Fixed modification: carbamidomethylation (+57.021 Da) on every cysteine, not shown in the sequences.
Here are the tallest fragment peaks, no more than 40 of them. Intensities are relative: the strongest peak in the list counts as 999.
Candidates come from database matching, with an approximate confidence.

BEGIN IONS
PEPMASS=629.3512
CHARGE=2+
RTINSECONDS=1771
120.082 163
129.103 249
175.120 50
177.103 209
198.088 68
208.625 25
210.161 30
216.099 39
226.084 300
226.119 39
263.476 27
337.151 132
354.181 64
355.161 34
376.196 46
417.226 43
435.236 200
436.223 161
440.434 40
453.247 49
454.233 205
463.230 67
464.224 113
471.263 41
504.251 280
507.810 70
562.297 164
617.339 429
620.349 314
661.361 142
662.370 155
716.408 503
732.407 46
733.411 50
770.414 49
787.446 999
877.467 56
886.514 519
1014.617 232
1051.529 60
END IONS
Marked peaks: {"y(1)": 175.120, "y(3)": 417.226, "y(4)": 504.251, "y(5)": 617.339, "y(6)": 716.408, "y(7)": 787.446, "y(8)": 886.514, "y(9)": 1014.617, "y(9)++": 507.810, "b(4)": 471.263, "y(7)-NH3": 770.414, "b(2)-H2O": 226.084, "b(3)-H2O": 354.181, "b(3)-NH3": 355.161, "b(4)-H2O": 453.247, "b(4)-NH3": 454.233, "a(2)": 216.099, "prec-H2O++": 620.349}
Leading candidate: QDKVAVLSQNR 99%
Modified residues: none; Formula: C52H92N18O18; Explained intensity: 65%; Backbone bonds with an ion: 8 of 10; From protein: Acetyl-CoA acetyltransferase, cytosolic (ACAT2, Q9BWD1); Location: 178-188; Protein's organism: Homo sapiens; Measured neutral mass: 1256.688 Da; Stretches of unproven order: Q1-D2, Q9-N10

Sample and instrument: Source species: Homo sapiens. Fragmentation by HCD.